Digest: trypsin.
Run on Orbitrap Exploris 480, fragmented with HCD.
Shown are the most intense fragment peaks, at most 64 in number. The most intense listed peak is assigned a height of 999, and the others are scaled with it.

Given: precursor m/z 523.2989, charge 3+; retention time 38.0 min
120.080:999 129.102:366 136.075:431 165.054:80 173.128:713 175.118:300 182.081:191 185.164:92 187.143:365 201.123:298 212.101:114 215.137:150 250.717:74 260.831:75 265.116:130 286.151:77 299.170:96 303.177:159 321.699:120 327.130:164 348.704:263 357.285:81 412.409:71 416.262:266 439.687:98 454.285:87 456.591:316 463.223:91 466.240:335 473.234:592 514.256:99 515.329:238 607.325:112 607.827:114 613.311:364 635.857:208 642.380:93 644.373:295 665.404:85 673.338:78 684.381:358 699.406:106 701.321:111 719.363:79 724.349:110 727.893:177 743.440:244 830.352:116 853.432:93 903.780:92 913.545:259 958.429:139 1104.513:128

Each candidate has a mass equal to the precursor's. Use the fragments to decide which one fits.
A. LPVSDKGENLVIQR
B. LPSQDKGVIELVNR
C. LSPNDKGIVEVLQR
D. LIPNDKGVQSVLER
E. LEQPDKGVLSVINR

LSPNDKGIVEVLQR, candidate C.

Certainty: 99%
Matched peaks: 173.128 -> a2, 684.381 -> y12²⁺, 456.591 -> y12³⁺, 175.118 -> y1, 201.123 -> b2, 644.373 -> y5, 416.262 -> y3, 913.545 -> y8, 743.440 -> y6, 515.329 -> y4, 635.857 -> y11²⁺, 727.893 -> y13²⁺, 327.130 -> internal-PND, 303.177 -> y2, 286.151 -> y2-NH3